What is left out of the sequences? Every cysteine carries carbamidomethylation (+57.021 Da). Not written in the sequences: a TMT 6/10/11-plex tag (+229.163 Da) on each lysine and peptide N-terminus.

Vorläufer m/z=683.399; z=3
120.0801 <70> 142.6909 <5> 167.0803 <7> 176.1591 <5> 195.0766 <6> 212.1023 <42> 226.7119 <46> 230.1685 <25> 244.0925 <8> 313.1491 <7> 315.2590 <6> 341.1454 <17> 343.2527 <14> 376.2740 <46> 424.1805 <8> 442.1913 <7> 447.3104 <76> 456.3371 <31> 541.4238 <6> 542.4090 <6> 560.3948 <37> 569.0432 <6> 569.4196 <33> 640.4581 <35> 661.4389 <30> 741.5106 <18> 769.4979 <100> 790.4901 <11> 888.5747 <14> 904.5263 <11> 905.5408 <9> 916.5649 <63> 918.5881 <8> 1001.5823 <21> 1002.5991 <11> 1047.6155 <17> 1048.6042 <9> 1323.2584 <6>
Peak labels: 376.2740 is y1, 447.3104 is y2, 560.3948 is y3, 661.4389 is y4, 790.4901 is y5, 904.5263 is y6, 1001.5823 is y7, 343.2527 is b1, 456.3371 is b2, 569.4196 is b3, 640.4581 is b4, 769.4979 is b5, 916.5649 is b6, 1047.6155 is b7, 315.2590 is a1, 541.4238 is a3, 741.5106 is a5, 888.5747 is a6, 212.1023 is internal PN, 244.0925 is internal NE, 341.1454 is internal PNE, 442.1913 is internal PNET, 120.0801 is imm F, 230.1685 is tag ion, 905.5408 is y6 iso1, 1002.5991 is y7 iso1, 1048.6042 is b7 iso1
Assignment: LLIAEFMPNETLAK (very strong)
Mods: only the fixed ones
Calculated monoisotopic mass: 2047.1793 Da
Matched intensity: 87%
Cleavages seen: 13 of 13
Precursor neutral mass: 2047.175 Da
Order not shown by the fragments: none

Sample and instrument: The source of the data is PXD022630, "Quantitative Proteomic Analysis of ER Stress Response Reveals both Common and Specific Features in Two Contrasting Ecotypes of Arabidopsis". The sample was sourced from Arabidopsis thaliana. Conditions of this sample: material: whole seedlings. Digestion enzyme: trypsin. Instrument: Q Exactive; fragmentation: HCD.